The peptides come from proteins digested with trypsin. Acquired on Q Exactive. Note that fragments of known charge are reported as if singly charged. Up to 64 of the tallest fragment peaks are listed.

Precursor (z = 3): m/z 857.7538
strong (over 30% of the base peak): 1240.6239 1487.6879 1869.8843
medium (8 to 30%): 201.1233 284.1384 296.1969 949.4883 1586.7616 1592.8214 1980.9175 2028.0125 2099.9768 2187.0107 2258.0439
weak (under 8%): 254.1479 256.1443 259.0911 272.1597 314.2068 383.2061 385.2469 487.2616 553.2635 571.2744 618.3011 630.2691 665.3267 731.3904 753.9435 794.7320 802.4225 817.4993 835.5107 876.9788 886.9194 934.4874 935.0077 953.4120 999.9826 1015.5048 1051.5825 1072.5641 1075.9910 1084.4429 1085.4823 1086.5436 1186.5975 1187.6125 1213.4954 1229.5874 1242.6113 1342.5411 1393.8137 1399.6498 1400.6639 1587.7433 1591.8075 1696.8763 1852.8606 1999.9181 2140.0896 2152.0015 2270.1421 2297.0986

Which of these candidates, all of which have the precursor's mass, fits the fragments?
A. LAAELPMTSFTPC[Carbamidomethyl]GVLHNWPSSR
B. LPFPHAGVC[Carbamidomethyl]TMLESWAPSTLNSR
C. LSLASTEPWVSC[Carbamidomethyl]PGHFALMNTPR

C (LSLASTEPWVSC[Carbamidomethyl]PGHFALMNTPR). Matched fragment ions of the b and y series: 2 for A, 1 for B and 19 for C.

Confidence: firm
Peak annotations:
mz,ion
201.1233,b2+
254.1479,internal-SLA-H2O
256.1443,internal-PW-CO
272.1597,internal-SLA
284.1384,internal-PW
296.1969,b3-H2O+
314.2068,b3+
383.2061,internal-PWV
385.2469,b4+
487.2616,y4+
618.3011,y5+
630.2691,internal-PWVSC[Carbamidomethyl]
731.3904,y6+
802.4225,y7+
886.9194,y15++
949.4883,y8+
1086.5436,y9+
1229.5874,y22++
1240.6239,y11+
1400.6639,y12+
1487.6879,y13+
1586.7616,y14+
1852.8606,y16-NH3+
1869.8843,y16+
1980.9175,y17-H2O+
2099.9768,y18+
2187.0107,y19+
2258.0439,y20+